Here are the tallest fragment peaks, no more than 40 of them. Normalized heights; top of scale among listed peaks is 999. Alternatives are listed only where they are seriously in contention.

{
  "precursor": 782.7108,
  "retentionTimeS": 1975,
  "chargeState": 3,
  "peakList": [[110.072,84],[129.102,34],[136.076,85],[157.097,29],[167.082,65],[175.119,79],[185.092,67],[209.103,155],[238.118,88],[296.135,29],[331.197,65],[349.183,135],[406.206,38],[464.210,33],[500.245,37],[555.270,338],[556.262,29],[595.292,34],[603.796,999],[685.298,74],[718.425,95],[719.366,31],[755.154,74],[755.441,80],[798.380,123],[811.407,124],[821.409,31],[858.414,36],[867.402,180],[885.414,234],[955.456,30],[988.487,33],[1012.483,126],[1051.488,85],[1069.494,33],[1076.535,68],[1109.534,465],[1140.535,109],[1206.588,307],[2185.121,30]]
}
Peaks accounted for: y1 +R at 175.119; y3 +SS at 349.183; y4 +D at 464.210; y7 +PHL at 811.407; y7^2+ at 406.206; y9 +GS at 955.456; y10 +G at 1012.483; y11 +P at 1109.534; y11^2+ at 555.270; y12 +P at 1206.588; y12^2+ at 603.796; b2 +AH at 209.103; b3 +S at 296.135; b6 +LM(ox)E at 685.298; b7 +L at 798.380; b8 +S at 885.414; b10 +PS at 1069.494; b11 +A at 1140.535; b8-H2O at 867.402; b10-H2O at 1051.488; b11-CH4SO at 1076.535; internal SP-CO at 157.097; internal SP-H2O at 167.082; internal SP at 185.092; immonium H at 110.072
Best candidate: AHSLM(ox)ELSPSAPPGGSPHLDSSR (firm, 99%)
Mods: oxidation on M5 | Calculated mass: 2345.1070 Da | Precursor error: +1.5 ppm | Backbone bonds with an ion: 14 of 22 | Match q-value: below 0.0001 | From protein: Stromal interaction molecule 1 (STIM1, Q13586) | Position in protein: 593-615 | Protein's organism: Homo sapiens

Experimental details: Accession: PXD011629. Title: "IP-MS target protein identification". The proteins had been digested by trypsin. Ion dissociation was performed by HCD.